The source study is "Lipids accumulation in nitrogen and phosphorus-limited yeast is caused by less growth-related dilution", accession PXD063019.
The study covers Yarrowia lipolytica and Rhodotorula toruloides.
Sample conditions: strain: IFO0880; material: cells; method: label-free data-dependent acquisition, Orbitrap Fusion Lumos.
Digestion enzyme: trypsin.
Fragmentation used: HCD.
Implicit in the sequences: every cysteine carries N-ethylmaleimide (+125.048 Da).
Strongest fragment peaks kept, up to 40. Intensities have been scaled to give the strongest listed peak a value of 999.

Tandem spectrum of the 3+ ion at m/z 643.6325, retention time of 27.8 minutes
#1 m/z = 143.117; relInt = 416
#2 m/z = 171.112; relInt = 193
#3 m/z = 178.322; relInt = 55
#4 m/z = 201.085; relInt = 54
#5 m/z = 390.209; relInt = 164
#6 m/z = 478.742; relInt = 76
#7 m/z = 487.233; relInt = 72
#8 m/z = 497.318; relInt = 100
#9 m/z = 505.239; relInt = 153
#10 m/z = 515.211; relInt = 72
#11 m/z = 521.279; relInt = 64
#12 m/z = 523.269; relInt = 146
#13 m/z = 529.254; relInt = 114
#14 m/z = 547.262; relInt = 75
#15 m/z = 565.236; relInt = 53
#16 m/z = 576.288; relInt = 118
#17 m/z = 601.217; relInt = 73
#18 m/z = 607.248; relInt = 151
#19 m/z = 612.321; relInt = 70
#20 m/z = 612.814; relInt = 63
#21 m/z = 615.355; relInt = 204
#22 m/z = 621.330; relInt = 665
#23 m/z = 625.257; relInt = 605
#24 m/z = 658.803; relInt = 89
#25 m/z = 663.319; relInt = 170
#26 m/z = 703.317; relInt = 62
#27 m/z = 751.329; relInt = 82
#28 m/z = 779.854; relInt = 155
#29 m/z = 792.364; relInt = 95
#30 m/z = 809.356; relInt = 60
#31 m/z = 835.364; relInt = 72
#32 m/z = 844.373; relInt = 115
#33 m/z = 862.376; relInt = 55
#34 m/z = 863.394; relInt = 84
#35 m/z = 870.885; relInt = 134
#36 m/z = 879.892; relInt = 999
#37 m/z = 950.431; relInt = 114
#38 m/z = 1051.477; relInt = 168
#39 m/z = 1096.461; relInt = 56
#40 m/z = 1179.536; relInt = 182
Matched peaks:
y17 2+	879.892
a2	143.117
b2	171.112
y11	1179.536
y6	663.319
y10	1051.477
y4	390.209
y15 2+	779.854
y17-H2O 2+	870.885
y5	576.288
y16 2+	844.373
y9	950.431
y7	792.364
y12 2+	658.803
y8	863.394
y16-H2O 2+	835.364
AE internal	201.085
Peptide: AVAENAGHQTSAESWGTGR
Probability correct: 0.99
Close rivals: none
Elemental formula: C79H121N27O30
Explained intensity: 52%
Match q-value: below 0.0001
Peptide ends: one end was not made by the enzyme